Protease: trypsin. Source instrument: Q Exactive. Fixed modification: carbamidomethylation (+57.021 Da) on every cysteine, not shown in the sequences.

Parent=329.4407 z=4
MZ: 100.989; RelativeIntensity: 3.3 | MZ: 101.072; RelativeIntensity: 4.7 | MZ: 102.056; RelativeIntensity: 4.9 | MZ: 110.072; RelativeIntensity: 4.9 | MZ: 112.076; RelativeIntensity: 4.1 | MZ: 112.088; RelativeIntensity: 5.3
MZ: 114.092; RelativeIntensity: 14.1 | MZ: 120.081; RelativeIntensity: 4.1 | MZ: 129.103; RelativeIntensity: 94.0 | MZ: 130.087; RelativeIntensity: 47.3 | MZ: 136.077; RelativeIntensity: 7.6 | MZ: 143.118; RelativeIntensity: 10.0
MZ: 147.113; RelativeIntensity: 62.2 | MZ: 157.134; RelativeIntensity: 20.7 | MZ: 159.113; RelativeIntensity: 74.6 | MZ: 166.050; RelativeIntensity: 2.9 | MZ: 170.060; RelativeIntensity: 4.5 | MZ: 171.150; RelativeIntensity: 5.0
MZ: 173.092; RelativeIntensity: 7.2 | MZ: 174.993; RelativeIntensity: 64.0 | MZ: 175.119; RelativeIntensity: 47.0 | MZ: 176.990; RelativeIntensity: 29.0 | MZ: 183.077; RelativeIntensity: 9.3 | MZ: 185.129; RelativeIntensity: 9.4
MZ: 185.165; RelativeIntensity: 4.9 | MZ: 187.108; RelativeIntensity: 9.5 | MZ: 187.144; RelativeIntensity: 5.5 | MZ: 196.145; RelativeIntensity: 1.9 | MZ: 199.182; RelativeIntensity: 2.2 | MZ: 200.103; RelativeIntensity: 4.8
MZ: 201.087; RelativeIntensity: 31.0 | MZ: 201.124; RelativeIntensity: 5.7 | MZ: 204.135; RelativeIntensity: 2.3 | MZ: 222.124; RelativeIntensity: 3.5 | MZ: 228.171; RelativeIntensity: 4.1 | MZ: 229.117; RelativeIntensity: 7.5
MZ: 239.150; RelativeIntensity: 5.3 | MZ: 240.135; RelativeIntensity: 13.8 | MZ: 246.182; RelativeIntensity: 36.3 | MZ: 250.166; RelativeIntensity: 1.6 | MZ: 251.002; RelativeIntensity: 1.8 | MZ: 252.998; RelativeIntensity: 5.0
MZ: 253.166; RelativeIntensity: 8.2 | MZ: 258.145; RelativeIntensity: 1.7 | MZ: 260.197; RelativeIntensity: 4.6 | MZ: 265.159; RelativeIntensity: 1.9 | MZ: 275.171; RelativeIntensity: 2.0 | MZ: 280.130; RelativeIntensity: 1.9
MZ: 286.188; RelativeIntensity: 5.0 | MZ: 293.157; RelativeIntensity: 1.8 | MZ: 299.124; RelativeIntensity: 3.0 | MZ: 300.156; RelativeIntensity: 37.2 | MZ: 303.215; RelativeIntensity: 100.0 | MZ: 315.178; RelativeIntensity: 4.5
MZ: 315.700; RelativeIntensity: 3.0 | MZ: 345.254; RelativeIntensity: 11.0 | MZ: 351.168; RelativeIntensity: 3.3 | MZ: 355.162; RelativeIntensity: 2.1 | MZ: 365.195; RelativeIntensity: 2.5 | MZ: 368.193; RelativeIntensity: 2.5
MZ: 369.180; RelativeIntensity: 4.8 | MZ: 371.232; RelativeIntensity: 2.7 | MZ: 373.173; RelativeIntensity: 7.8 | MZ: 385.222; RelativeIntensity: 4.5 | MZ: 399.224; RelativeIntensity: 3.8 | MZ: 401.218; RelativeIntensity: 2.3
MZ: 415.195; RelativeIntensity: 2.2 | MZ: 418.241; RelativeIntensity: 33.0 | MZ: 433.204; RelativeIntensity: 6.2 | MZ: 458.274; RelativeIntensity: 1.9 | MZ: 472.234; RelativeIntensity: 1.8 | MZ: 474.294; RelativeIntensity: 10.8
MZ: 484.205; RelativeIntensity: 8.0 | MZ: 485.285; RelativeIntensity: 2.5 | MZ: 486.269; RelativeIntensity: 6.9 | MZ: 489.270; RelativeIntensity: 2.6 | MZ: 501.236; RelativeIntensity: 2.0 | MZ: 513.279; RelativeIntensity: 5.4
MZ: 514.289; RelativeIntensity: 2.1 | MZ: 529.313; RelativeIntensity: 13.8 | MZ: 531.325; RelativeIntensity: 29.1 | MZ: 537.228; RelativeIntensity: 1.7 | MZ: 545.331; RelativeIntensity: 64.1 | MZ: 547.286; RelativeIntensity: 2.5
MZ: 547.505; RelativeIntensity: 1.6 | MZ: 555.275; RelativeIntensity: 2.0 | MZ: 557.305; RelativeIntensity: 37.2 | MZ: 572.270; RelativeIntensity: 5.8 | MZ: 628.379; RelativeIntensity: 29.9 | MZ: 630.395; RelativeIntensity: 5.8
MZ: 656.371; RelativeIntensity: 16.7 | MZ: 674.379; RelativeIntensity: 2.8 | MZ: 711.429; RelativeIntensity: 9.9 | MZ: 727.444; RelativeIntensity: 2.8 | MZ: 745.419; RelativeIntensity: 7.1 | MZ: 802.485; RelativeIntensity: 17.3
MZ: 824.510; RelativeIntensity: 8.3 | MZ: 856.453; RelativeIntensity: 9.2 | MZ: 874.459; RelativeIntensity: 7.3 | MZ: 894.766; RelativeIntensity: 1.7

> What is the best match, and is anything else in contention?
LAQKEDVLDKR, confident, 99%

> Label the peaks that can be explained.
Imm-Q 101.072 | Imm-E 102.056 | Imm-R-NH3 112.088 | a2+ 157.134 | y1+ 175.119 | b2+ 185.129 | y2-NH3+ 286.188 | y2+ 303.215 | y5++ 315.700 | internal KED-H2O 355.162 | internal KED 373.173 | y10+++ 401.218 | y3+ 418.241 | y4+ 531.325 | y9-NH3++ 557.305 | y5+ 630.395 | y6+ 745.419 | y7-H2O+ 856.453 | y7+ 874.459

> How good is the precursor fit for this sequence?
The m/z calculates to 329.4399, so the error is +2.6 ppm.

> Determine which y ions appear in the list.
y1, y2, y3, y4, y5, y6, y7 and y10.

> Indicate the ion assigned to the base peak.
At m/z 303.215 the ion is y2+, which denotes the last 2 residues (KR), charge 1+.

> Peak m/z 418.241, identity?
The peak at m/z 418.241 is y3+: the last 3 residues (DKR), charge 1+.